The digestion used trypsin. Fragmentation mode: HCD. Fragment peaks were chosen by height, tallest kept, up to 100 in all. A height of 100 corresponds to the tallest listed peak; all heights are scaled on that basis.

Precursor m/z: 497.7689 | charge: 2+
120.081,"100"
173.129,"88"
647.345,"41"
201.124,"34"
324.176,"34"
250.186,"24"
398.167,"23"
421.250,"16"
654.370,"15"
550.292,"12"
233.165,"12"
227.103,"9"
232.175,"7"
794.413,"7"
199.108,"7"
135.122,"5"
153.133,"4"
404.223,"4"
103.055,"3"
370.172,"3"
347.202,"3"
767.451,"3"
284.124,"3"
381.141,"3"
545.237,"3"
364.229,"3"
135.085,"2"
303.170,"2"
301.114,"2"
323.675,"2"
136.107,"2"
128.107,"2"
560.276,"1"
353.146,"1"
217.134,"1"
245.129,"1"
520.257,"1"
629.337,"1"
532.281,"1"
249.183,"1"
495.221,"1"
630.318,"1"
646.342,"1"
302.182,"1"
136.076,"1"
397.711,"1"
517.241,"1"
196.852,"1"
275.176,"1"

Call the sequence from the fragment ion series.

The precursor at m/z 497.7689, charge 2+, has a neutral mass of 993.523 Da.

From a start of water plus a proton (19.018), the y ions read from the C-terminal end:
y1 153.133: +134.115 = K(+6.02)
y2 250.186: +97.053 = P
y3 364.229: +114.043 = N
y4 421.250: +57.021 = G
y5 550.292: +129.042 = E
y6 647.345: +97.053 = P
y7 794.413: +147.068 = F
Intact peptide (MH+) less the final y ion: 200.12 = a gap consistent with L/I + S, or T + V

Combined: [200.12 Da]FPEGNPK[Label:13C(6)]. These steps give only the mass of each gap.

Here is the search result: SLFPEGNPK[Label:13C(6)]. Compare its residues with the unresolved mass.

200.12 Da is SL, whose residues add up to 200.116.
Whole peptide: calculated 993.523 Da, measured 993.523.

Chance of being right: 99%
Fragment matches: [(120.081, "imm. F"), (135.122, "y1-H2O"), (136.107, "y1-NH3"), (153.133, "y1"), (173.129, "a2"), (199.108, "internal-PE-CO"), (201.124, "b2"), (217.134, "internal-FP-CO"), (227.103, "internal-PE"), (232.175, "y2-H2O"), (245.129, "internal-FP"), (250.186, "y2"), (284.124, "internal-PEG"), (301.114, "internal-EGN"), (324.176, "y6^2"), (347.202, "y3-NH3"), (364.229, "y3"), (397.711, "y7^2"), (398.167, "internal-PEGN"), (404.223, "y4-NH3"), (421.250, "y4"), (495.221, "internal-PEGNP"), (532.281, "y5-H2O"), (550.292, "y5"), (629.337, "y6-H2O"), (630.318, "y6-NH3"), (647.345, "y6"), (794.413, "y7")]